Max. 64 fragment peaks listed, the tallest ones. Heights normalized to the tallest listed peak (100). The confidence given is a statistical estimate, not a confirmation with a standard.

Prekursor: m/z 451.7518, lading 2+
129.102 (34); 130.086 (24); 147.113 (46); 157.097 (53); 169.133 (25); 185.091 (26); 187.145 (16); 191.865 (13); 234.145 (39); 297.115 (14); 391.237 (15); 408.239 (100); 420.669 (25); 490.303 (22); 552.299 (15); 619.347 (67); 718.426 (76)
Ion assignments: 129.102 = y1-H2O; 130.086 = y1-NH3; 147.113 = y1; 157.097 = a2; 185.091 = b2; 391.237 = y3; 408.239 = y7(2+); 490.303 = y4; 619.347 = y5
Best candidate: SPVEVMIK [very likely, 90%]
Modifications: none
Calculated monoisotopic mass: 901.4943 Da
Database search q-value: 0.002
Observed mass: 901.489 Da
Order not shown by the fragments: M6-I7

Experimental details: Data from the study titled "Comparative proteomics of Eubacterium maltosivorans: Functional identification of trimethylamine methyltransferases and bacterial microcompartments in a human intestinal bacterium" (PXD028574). Sample source (organism): Eubacterium maltosivorans. Eubacterium maltosivorans, a human gut bacterium, was grown on different quaternary amines (carnitine, choline, betaine) and a further condition to identify proteins such as trimethylamine methyltransferases and bacterial microcompartment proteins involved in their degradation. Each condition was done in two biological replicates and analysed by shotgun proteomics. Sample details: material: cells; medium: basal medium with 2.5 g/L peptone and 2.5 g/L yeast extract; time: late exponential phase. The proteins had been digested by trypsin. Peptides were fragmented with HCD and the spectra were recorded on Orbitrap Exploris 480.